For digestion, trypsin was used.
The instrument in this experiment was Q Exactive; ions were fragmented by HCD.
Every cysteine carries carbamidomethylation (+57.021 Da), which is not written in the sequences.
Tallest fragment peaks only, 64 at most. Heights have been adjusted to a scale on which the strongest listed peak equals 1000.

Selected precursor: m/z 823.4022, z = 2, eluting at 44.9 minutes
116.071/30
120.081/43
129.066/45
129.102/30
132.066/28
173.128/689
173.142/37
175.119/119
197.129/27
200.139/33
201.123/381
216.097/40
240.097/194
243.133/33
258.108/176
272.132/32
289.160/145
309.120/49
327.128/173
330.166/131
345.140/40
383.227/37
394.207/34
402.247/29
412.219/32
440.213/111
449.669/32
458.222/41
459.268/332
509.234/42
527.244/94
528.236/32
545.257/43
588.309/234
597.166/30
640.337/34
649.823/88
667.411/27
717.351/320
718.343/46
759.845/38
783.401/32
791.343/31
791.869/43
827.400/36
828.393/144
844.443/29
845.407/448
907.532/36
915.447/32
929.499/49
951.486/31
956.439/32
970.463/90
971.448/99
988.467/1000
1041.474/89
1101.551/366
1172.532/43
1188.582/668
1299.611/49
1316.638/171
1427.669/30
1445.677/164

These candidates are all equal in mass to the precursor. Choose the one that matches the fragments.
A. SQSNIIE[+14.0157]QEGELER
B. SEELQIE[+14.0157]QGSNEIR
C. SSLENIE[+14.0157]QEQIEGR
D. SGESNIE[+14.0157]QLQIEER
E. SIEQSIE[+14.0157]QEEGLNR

(E)

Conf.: probable
Ions assigned: [(175.119, "y1 +R"), (289.160, "y2 +N"), (402.247, "y3 +L"), (459.268, "y4 +G"), (588.309, "y5 +E"), (717.351, "y6 +E"), (845.407, "y7 +Q"), (988.467, "y8 +E[+14.0157]"), (1101.551, "y9 +I"), (1188.582, "y10 +S"), (1316.638, "y11 +Q"), (1445.677, "y12 +E"), (201.123, "b2 +SI"), (330.166, "b3 +E"), (458.222, "b4 +Q"), (545.257, "b5 +S"), (272.132, "y2-NH3"), (827.400, "y7-H2O"), (828.393, "y7-NH3"), (970.463, "y8-H2O"), (971.448, "y8-NH3"), (1299.611, "y11-NH3"), (649.823, "y11-H2O++"), (1427.669, "y12-H2O"), (440.213, "b4-H2O"), (527.244, "b5-H2O"), (528.236, "b5-NH3"), (640.337, "b6-H2O"), (1041.474, "b9-NH3"), (173.128, "a2"), (216.097, "internal-QS"), (240.097, "internal-EQ-H2O"), (243.133, "internal-IE"), (258.108, "internal-EQ"), (327.128, "internal-EQS-H2O"), (345.140, "internal-EQS")]